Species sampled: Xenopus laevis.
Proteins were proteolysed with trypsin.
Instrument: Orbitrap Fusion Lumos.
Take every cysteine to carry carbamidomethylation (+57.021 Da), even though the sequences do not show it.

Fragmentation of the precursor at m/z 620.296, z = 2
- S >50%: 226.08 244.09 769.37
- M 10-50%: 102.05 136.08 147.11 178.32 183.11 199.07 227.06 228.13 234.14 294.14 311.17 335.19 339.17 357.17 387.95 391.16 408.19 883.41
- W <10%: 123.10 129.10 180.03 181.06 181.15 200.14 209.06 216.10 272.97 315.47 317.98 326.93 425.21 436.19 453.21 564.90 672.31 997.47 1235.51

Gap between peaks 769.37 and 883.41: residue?
A residue mass of 114.04, that of asparagine (N), matches the observed gap of 114.04.

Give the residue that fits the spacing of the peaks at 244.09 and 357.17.
The gap is 113.08, which matches leucine or isoleucine (L/I), residue mass 113.08.

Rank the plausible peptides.
ENLNPSSYTSK [very strong]

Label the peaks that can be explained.
147.11 -> y1 +K | 234.14 -> y2 +S | 335.19 -> y3 +T | 672.31 -> y6 +SSY | 769.37 -> y7 +P | 883.41 -> y8 +N | 244.09 -> b2 +EN | 357.17 -> b3 +L | 129.10 -> y1-H2O | 226.08 -> b2-H2O | 227.06 -> b2-NH3 | 339.17 -> b3-H2O | 453.21 -> b4-H2O | 102.05 -> a1 | 216.10 -> a2 | 200.14 -> int(NL-CO) | 228.13 -> int(NL) | 136.08 -> imm(Y)

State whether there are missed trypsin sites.
Count: 0.

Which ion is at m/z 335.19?
At m/z 335.19 the ion is y3, which denotes the last 3 residues (TSK), charge 1+.